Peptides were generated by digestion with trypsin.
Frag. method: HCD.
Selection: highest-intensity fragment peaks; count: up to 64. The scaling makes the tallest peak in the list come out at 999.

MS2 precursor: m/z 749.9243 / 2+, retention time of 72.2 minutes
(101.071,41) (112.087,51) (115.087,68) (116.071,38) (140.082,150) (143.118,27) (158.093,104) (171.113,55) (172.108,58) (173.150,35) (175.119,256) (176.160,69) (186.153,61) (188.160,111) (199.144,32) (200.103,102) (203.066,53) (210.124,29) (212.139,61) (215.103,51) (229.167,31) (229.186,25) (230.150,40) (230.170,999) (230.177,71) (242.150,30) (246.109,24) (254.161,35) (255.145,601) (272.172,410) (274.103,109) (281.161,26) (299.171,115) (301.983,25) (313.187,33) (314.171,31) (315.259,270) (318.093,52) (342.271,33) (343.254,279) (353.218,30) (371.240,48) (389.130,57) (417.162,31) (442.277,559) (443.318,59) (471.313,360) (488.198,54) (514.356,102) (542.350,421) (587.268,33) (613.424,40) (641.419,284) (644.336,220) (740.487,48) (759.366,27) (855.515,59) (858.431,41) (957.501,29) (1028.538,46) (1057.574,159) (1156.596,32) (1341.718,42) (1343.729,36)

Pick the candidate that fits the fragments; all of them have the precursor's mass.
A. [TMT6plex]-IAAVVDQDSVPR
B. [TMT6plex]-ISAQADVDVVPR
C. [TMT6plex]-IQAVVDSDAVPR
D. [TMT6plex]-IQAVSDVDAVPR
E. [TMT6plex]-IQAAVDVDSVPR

[TMT6plex]-IQAVVDSDAVPR (C).

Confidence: very high
Fragment assignments:
| m/z | ion |
|---|---|
| 230.170 | whole tag |
| 255.145 | y2-NH3 |
| 442.277 | y4 |
| 542.350 | b3 |
| 272.172 | y2 |
| 471.313 | b2 |
| 641.419 | b4 |
| 343.254 | b1 |
| 315.259 | a1 |
| 175.119 | y1 |
| 644.336 | y6 |
| 1057.574 | b8 |
| 299.171 | internal QAV |
| 274.103 | internal SDA |
| 158.093 | y1-NH3 |
| 514.356 | a3 |
| 200.103 | internal QA |
| 443.318 | a2 |
| 855.515 | b6 |
| 172.108 | internal QA-CO |
| 389.130 | internal DSDA |
| 171.113 | internal AV |
| 203.066 | internal DS |
| 318.093 | internal DSD |
| 215.103 | internal VD |
| 112.087 | R-NH3 immonium |
| 740.487 | b5 |
| 371.240 | y3 |
| 1028.538 | y10 |
| 858.431 | y8 |
| 101.071 | Q immonium |
| 613.424 | a4 |
| 254.161 | y2-H2O |
| 1156.596 | y11 |
| 199.144 | internal VV |
| 314.171 | internal VVD |
| 417.162 | internal VDSD |
| 957.501 | y9 |
| 143.118 | internal AV-CO |
| 759.366 | y7 |